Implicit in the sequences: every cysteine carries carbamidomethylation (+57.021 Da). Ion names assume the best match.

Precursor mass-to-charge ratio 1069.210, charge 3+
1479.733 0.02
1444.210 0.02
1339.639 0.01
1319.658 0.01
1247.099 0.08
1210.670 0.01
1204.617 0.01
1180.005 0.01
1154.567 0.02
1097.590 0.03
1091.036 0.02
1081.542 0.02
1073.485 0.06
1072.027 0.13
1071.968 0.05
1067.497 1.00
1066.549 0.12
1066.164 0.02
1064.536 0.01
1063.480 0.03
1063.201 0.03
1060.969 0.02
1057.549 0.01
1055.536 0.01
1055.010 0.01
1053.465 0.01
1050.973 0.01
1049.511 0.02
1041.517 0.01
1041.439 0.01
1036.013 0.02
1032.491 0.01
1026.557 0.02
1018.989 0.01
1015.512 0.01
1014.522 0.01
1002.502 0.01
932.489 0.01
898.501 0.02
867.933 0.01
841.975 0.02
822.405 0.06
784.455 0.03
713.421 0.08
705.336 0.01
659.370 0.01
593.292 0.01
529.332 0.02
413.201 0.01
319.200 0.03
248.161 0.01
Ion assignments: 713.421: y7 | 1247.099: b24^2+ | 319.200: y3 | 784.455: y8 | 1097.590: y11 | 1063.201: parent-H2O^3+ | 529.332: y5 | 1479.733: b29^2+ | 1154.567: b22^2+ | 1444.210: b28^2+ | 1026.557: y10 | 1036.013: y20^2+ | 1081.542: b21-H2O^2+ | 898.501: y9 | 1055.010: b20^2+ | 867.933: b17^2+ | 1002.502: y29^3+ | 248.161: y2 | 1064.536: b10 | 1210.670: y12
ID: LSPSNSLEVHANAAETLCTIAQNAPSPLATK - fairly high, 90%
Chemical formula: C136H225N39O48S | Monoisotopic mass: 3204.6085 Da | Intensity explained: 22% | Cleavages seen: 13 of 30 | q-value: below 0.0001 | Order not shown by the fragments: L1-S2, P3-H10, N12-L17, C18-T19, P25-S26, P27-L28, T30-K31

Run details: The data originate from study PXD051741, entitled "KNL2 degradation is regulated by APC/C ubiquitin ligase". The sample was sourced from Arabidopsis thaliana. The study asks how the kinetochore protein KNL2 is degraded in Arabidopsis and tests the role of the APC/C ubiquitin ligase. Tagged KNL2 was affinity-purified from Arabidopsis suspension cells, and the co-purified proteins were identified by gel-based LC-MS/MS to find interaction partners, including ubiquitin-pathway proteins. Sample details: extract: IgG bead affinity purification, in-gel tryptic digest. The protein sample was treated with trypsin for digestion. Mass spectrometer used: maXis.